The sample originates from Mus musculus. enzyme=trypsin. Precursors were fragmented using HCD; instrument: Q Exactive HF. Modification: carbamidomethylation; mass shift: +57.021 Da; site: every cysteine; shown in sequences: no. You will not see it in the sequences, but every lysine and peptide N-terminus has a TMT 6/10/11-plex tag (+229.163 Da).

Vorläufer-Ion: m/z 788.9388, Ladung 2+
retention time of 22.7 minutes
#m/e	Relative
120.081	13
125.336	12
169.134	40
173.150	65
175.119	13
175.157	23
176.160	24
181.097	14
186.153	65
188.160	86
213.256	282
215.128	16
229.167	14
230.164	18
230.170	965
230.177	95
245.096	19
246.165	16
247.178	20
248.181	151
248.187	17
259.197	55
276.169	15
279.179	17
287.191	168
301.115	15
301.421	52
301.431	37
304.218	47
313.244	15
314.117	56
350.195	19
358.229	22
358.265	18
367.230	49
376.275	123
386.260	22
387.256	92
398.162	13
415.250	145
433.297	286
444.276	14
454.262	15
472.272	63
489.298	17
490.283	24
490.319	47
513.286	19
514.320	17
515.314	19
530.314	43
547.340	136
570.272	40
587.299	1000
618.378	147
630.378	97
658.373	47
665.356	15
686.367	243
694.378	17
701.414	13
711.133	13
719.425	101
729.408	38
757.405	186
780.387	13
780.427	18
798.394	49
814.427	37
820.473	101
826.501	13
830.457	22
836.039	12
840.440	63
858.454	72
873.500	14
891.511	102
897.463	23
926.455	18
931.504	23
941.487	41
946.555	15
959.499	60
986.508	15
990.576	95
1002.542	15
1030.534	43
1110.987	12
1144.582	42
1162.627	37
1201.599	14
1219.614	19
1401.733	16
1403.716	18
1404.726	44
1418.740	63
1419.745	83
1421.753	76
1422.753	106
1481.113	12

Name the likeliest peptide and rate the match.
GQGDVATTANGK
Reliability: very high, 99%

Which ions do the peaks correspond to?
- 230.170: whole tag
- 259.197: a1
- 287.191: b1
- 301.115: internal QGD
- 358.265: y1-H2O
- 376.275: y1
- 387.256: a2
- 415.250: b2
- 433.297: y2
- 444.276: a3
- 454.262: b3-H2O
- 472.272: b3
- 530.314: y3-NH3
- 547.340: y3
- 570.272: b4-NH3
- 587.299: b4
- 618.378: y4
- 658.373: a5
- 686.367: b5
- 701.414: y5-H2O
- 719.425: y5
- 729.408: a6
- 757.405: b6
- 780.427: precursor-NH3++
- 820.473: y6
- 830.457: a7
- 840.440: b7-H2O
- 858.454: b7
- 873.500: y7-H2O
- 891.511: y7
- 931.504: a8
- 941.487: b8-H2O
- 959.499: b8
- 990.576: y8
- 1002.542: a9
- 1030.534: b9
- 1144.582: b10
- 1162.627: y10
- 1201.599: b11